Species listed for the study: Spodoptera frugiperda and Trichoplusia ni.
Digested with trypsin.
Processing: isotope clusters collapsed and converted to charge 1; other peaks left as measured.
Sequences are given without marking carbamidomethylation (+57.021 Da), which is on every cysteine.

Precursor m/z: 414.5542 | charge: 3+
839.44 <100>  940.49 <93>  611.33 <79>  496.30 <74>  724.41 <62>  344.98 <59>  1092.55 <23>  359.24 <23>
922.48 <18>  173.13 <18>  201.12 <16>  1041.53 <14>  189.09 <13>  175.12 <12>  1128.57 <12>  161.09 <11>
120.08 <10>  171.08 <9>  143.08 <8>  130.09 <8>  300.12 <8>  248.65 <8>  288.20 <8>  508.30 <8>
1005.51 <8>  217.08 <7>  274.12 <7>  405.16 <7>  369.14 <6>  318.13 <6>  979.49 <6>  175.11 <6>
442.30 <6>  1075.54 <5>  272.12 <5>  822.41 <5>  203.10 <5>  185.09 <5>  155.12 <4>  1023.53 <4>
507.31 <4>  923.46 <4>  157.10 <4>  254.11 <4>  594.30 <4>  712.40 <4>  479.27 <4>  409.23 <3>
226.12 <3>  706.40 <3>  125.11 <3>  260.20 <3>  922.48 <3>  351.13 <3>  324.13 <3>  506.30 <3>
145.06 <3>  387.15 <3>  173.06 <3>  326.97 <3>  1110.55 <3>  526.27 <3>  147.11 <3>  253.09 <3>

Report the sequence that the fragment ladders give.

Given a precursor m/z of 414.5542 and a charge of 3+, the neutral mass equals 1240.641 Da.

y fragments, read from the C-terminus, starting with one water and one proton (19.018):
y1 175.12: +156.10 = R
y2 288.20: +113.08 = L/I
y3 359.24: +71.04 = A
y4 496.30: +137.06 = H
y5 611.33: +115.03 = D
y6 724.41: +113.08 = L/I
y7 839.44: +115.03 = D
y8 940.49: +101.05 = T
y9 1041.53: +101.04 = T
y10 1128.57: +87.04 = S
Spacing between the final y ion and MH+: 113.08 = L/I

Match: LSTTDIDHALR, calculated mass 1240.641 Da. The steps do not tell L from I, so the letters chosen there are not shown by the ladders.

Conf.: 99%
Fragment assignments: 839.44 is y7+ | 940.49 is y8+ | 611.33 is y5+ | 496.30 is y4+ | 724.41 is y6+ | 359.24 is y3+ | 922.48 is y8-H2O+ | 173.13 is a2+ | 201.12 is b2+ | 1041.53 is y9+ | 189.09 is ST internal | 175.12 is y1+ | 1128.57 is y10+ | 161.09 is ST-CO internal | 171.08 is ST-H2O internal | 300.12 is TTD-H2O internal | 248.65 is y4++ | 288.20 is y2+ | 217.08 is TD internal | 405.16 is STTD internal | 318.13 is TTD internal | 175.11 is TT-CO internal | 822.41 is y7-NH3+ | 203.10 is TT internal | 185.09 is TT-H2O internal | 1023.53 is y9-H2O+ | 923.46 is y8-NH3+ | 594.30 is y5-NH3+ | 479.27 is y4-NH3+ | 706.40 is y6-H2O+ | 324.13 is DHA internal | 1110.55 is y10-H2O+ | 253.09 is DH internal